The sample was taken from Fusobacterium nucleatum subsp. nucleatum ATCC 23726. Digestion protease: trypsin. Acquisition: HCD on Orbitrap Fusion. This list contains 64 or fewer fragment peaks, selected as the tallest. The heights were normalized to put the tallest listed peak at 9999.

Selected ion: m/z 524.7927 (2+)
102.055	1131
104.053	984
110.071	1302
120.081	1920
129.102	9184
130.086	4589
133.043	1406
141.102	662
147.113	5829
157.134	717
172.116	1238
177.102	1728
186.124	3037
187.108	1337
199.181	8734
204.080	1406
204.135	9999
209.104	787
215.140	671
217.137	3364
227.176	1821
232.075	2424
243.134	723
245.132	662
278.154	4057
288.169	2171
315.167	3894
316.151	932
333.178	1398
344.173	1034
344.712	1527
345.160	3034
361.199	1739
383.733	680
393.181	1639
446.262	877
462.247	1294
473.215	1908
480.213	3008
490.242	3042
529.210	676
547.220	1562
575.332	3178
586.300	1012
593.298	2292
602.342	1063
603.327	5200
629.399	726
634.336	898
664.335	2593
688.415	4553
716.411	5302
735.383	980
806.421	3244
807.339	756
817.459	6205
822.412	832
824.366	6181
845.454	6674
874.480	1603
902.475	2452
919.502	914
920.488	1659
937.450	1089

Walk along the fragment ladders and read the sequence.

Since the precursor at m/z 524.7927 has charge 2+, its neutral mass is 1047.571 Da.

From the C-terminus, the y series, with water plus one proton (19.018) as its origin:
y1 147.113: +128.095 = K
y2 204.135: +57.022 = G
y3 333.178: +129.043 = E
y4 446.262: +113.084 = L/I
MH+ - last y ion: 602.32 = a gap, left open

From a start of one proton (1.007), the b ions read from the N-terminal end:
b ion 361.199: +360.192 = a gap, left open
b ion 490.242: +129.043 = E
b ion 603.327: +113.085 = L/I
b ion 716.411: +113.084 = L/I
b ion 845.454: +129.043 = E
b ion 902.475: +57.021 = G
Interval from the last b ion to the full peptide (MH+ less H2O): 128.09 = K

So far the sequence reads <gap 360.192>ELLEGK, with masses in place of the unread parts. I and L are not distinguished.

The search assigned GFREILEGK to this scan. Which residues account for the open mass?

GFR weighs 360.191, for the gap of 360.192.
Its calculated mass is 1047.571 Da, and the precursor gives 1047.571.

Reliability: firm, 99%
Annotation: 102.055 (imm E), 120.081 (imm F), 129.102 (y1-H2O), 130.086 (y1-NH3), 147.113 (y1), 177.102 (a2), 186.124 (y2-H2O), 187.108 (y2-NH3), 204.135 (y2), 315.167 (y3-H2O), 316.151 (y3-NH3), 333.178 (y3), 344.173 (b3-NH3), 361.199 (b3), 446.262 (y4), 462.247 (a4), 473.215 (b4-NH3), 490.242 (b4), 575.332 (a5), 586.300 (b5-NH3), 603.327 (b5), 688.415 (a6), 716.411 (b6), 817.459 (a7), 845.454 (b7), 874.480 (a8), 902.475 (b8)
Probably co-isolated: IIC[+57.0215]ALSDMK, charge 2, m/z 525.77; its peaks: 227.176 (b2), 278.154 (y2), 393.181 (y3), 480.213 (y4), 593.298 (y5), 664.335 (y6), 824.366 (y7), 937.450 (y8)